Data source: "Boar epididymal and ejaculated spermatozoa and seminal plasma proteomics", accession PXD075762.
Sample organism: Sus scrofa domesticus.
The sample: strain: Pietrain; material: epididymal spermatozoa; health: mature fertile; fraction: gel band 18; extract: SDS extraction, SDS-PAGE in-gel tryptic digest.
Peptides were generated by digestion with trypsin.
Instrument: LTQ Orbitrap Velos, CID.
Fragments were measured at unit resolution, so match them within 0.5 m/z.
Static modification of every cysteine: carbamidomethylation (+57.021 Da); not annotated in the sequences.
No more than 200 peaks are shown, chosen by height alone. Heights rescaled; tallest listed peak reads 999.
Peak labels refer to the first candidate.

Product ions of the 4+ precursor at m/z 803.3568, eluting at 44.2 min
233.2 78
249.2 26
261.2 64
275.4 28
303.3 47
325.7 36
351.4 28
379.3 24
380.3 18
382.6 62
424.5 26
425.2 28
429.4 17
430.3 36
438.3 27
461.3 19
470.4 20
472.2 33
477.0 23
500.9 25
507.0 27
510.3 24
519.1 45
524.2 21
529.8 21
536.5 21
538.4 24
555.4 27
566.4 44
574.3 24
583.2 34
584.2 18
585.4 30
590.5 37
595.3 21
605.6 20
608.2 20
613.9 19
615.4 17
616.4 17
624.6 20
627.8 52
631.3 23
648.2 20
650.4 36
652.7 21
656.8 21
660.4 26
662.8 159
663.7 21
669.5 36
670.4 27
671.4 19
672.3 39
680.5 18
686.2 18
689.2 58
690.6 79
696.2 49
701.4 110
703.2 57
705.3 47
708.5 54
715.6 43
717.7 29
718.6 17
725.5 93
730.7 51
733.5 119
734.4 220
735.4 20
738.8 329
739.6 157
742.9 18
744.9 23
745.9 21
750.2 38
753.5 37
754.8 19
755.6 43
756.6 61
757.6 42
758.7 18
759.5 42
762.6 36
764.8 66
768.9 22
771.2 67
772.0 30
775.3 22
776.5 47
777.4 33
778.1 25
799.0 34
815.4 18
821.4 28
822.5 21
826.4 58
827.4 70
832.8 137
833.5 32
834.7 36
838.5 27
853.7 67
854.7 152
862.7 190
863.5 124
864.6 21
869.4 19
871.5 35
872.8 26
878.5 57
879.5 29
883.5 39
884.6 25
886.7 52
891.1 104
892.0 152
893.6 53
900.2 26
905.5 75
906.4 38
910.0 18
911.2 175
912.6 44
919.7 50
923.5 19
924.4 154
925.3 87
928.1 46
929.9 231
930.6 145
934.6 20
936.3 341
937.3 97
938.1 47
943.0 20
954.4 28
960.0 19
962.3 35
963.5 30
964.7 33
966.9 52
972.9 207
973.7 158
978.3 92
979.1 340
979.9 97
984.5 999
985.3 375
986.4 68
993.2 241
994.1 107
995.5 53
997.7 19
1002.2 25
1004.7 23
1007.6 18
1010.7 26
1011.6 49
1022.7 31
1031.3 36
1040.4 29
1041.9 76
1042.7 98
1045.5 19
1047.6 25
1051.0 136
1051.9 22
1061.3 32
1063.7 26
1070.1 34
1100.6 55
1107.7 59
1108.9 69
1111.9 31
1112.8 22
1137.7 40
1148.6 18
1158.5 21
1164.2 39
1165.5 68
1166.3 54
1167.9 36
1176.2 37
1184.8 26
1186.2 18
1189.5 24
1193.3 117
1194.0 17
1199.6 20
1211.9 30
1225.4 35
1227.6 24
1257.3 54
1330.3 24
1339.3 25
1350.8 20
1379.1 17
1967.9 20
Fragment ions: a2 233.2 | b2 261.2 | y5 650.4 | y16^3+ 662.8 | y18^3+ 738.8 | b7 826.4 | y14^2+ 862.7 | y7 878.5 | y7 iso1 879.5 | y22^3+ 892.0 | y23^3+ 911.2 | y24^3+ 929.9 | y15^2+ 936.3 | y25-H2O^3+ 978.3 | y25^3+ or y16-H2O^2+ 984.5 | y16^2+ 993.2 | y20^2+ 1193.3 | b11 1225.4
Proposed peptides:
1. FIYGGCQGNNNNFQSEN[Deamidated]VCKDICSQKK | weak
2. FIYGGCQGNNNN[Deamidated]FQSENVCKDICSQKK | very weak
3. FIYGGCQGNNNNFQ[Deamidated]SENVCKDICSQKK | very weak
4. FIYGGCQGNNNNFQSENVCKDICSQ[Deamidated]KK | very weak
Observed mass: 3209.398 Da